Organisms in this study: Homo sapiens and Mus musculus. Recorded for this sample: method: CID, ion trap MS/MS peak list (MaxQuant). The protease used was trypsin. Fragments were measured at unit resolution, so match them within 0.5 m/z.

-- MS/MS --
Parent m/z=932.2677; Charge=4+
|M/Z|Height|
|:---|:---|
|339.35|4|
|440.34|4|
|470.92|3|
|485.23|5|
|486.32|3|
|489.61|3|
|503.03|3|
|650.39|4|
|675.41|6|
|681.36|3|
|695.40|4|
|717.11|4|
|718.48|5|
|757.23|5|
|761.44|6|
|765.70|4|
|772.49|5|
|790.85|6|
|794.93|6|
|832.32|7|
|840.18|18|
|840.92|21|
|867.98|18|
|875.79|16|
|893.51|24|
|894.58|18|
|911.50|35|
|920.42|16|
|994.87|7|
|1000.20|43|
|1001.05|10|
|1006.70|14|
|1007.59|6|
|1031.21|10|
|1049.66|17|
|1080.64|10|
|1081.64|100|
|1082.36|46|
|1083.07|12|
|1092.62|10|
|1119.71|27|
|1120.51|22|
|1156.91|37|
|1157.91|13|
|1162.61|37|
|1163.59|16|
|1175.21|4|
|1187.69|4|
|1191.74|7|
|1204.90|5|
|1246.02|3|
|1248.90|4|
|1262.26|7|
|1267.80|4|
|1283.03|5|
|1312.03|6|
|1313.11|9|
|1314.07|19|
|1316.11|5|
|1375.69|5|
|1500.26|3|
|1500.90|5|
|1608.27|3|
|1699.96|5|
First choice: LAQD(cam)PFPLYPGEVLEKDITPLQVVLPNTALHLK
ID confidence: very low, 15%
Runners-up: (cam)-LAQDPFPLYPGEVLEKDITPLQVVLPNTALHLK (very low, 10%)
Observed mass: 3725.042 Da
Annotation for the first candidate:
1081.64  y29^3
1000.20  y27^3
1162.61  y21-18^2 or y21-17^2
911.50  a8
893.51  y8
875.79  y24^3
1006.70  y9
1092.62  b19^2
1313.11  y24^2
1007.59  y9 M+1
485.23  b4
1187.69  y11-17